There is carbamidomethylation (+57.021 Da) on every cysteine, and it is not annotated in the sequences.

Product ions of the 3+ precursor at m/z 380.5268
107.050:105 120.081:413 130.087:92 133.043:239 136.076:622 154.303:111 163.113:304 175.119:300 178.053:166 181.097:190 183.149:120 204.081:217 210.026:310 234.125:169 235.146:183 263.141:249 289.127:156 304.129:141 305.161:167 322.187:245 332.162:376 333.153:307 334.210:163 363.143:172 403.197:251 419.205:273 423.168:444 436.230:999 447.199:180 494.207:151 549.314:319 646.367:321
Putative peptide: VYCAPLNFR (99%)
Chemical formula: C52H78N14O13S | Matched intensity: 58% | Bonds covered: 7 of 8 | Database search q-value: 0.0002 | Order taken from the database: V1-Y2
Peak identities: 120.08: imm(F) | 133.04: imm(C(cam)) | 136.08: imm(Y) | 175.12: y1 | 235.15: a2 | 263.14: b2 | 305.16: y2-NH3 | 322.19: y2 | 419.21: y3-NH3 | 423.17: b3 | 436.23: y3 | 494.21: b4 | 549.31: y4 | 646.37: y5

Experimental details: Digest: trypsin. Precursors were fragmented using HCD; instrument: Q Exactive.